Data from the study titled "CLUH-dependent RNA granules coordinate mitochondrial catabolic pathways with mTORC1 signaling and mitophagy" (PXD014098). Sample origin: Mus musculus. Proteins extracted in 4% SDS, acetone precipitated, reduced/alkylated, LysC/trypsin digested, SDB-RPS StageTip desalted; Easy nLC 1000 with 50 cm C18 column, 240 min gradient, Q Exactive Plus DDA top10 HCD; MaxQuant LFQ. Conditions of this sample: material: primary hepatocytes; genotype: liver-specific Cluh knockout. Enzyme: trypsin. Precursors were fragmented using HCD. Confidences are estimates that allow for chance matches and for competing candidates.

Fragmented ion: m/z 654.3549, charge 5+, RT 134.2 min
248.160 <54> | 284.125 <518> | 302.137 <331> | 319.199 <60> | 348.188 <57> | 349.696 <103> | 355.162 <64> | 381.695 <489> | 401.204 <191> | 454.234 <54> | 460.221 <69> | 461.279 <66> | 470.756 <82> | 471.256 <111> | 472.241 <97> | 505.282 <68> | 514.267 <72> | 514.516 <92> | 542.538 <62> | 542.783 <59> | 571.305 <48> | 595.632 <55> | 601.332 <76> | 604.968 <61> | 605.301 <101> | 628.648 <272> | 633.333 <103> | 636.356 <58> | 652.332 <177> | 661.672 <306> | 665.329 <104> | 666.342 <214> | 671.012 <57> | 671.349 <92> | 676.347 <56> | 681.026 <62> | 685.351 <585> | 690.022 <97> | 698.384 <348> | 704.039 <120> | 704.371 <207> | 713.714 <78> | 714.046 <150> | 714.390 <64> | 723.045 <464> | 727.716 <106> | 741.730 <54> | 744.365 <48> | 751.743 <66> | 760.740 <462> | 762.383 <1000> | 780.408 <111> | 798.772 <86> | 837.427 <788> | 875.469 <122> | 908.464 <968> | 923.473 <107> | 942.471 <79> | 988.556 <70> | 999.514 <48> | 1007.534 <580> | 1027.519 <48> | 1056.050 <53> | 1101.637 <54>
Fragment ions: y4 = 348.19 | y7 = 665.33 | y8 = 762.38 | y8^2 = 381.70 | y9 = 875.47 | y10 = 988.56 | y11 = 1101.64 | b17^2 = 923.47 | b18^3 = 661.67 | b19^2 = 1027.52 | b19^3 = 685.35 | b20^3 = 723.05 | b21^3 = 760.74 | y7-CH4SO = 601.33 | y8-CH4SO = 698.38 | y8-CH4SO^2 = 349.70
Match: VAVNGVHLHYQRVGEGEHAILLLPGM(+15.99)LGSGK (90%)
Molecular formula: C145H235N43O41S
Theoretical neutral mass: 3266.7346 Da
Precursor mass error: +1.1 ppm
Backbone bonds with an ion: 9 of 30
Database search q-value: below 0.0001
Species: Mus musculus
Neutral mass: 3266.738 Da